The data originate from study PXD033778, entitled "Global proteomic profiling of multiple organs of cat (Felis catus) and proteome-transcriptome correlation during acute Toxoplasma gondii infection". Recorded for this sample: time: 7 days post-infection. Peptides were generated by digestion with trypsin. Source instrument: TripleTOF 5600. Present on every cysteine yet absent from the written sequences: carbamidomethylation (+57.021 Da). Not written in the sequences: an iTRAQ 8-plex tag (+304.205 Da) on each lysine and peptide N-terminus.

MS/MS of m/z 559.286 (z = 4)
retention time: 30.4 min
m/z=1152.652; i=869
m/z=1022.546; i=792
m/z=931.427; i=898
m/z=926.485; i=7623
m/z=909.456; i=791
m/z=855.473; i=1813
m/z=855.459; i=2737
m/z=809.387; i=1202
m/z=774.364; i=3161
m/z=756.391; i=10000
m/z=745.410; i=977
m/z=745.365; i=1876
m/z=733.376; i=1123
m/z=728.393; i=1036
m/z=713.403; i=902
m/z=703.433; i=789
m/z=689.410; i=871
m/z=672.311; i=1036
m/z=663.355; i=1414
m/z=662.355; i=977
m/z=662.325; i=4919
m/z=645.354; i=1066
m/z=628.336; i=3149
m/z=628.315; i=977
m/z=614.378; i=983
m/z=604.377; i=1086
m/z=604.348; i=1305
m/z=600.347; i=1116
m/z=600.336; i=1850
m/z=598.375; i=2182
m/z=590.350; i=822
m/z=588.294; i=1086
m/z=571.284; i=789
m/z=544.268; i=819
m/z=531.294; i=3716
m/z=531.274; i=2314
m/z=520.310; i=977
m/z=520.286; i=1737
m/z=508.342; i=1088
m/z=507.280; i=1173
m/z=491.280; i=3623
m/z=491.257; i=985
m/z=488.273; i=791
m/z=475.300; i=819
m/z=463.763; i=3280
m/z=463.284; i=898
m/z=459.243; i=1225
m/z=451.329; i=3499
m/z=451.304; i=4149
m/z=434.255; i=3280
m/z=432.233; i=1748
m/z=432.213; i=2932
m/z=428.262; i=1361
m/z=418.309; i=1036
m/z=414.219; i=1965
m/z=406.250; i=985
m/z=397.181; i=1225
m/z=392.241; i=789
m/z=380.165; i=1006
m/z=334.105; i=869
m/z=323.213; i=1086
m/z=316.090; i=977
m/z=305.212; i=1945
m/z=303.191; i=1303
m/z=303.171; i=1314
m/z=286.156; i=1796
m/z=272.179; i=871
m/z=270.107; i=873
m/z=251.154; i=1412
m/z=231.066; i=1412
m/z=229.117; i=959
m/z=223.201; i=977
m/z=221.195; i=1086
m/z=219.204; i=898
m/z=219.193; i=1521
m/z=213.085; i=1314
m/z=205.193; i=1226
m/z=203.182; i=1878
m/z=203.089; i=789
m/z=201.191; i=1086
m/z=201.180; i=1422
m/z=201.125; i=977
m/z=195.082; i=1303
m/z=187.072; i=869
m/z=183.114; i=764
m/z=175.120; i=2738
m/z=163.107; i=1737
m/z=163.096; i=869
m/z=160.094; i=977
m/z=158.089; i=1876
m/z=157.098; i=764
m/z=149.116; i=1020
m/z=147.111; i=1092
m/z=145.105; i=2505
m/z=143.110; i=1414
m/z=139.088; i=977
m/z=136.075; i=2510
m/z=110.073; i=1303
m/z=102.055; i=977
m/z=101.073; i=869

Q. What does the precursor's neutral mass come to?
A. Evaluating 4 × (m/z − 1.00728) gives 2233.115 Da.

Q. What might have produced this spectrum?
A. EGHQVALLSGEM[Oxidation]MVEQR (strong, 95%)

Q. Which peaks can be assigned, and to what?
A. 756.391 b4, 926.485 b6, 662.325 y5, 531.294 y4, 491.280 b2, 434.255 b1, 463.763 b6^2, 628.336 b3, 432.213 y3, 175.120 y1, 855.459 b5, 305.212 intact tag, 745.365 y6-CH4SO, 600.336 a3, 286.156 y2-NH3, 520.286 b7^2, 110.073 imm H, 728.393 a4, 102.055 imm E, 463.284 a2, 931.427 y8-CH4SO, 334.105 int(GEM[Oxidation]), 1152.652 b8, 1022.546 b7-NH3, 909.456 b6-NH3